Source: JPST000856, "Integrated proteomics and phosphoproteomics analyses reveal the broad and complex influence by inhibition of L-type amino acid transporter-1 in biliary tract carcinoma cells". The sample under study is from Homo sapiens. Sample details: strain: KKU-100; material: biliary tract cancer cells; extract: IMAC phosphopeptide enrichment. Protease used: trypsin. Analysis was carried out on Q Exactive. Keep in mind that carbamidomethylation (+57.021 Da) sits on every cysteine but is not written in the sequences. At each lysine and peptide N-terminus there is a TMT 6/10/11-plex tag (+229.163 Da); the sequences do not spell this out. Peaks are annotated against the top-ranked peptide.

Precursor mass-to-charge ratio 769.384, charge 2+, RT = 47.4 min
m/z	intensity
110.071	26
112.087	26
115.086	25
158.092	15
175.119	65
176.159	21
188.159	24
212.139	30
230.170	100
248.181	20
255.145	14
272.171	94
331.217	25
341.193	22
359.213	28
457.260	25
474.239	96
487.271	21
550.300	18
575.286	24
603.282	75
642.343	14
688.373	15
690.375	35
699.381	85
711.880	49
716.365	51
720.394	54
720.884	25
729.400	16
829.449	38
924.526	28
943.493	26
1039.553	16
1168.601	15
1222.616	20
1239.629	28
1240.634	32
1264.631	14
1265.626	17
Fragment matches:
immonium R-17: 112.087
y1-17: 158.092
y1: 175.119
tag ion: 230.170
y2-17: 255.145
y2: 272.171
a1: 331.217
y3-98: 341.193
b1: 359.213
b2: 474.239
b7^2+: 550.300
a3: 575.286
b3: 603.282
a4: 688.373
b4: 716.365
precursor-98^2+: 720.394
b5: 829.449
b6: 943.493
Peptide: EDEILNRS[Phospho]PR
Confidence: secure, 99%
Mods: phosphorylation on S8
Chemical formula: C58[13C]4H106N18[15N]O24P
Theoretical neutral mass: 1536.7500 Da
Explained intensity: 57%
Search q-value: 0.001
Protein's organism: Homo sapiens
Neutral mass: 1536.753 Da
Cleavage: one end was not made by the enzyme
Order not shown by the fragments: none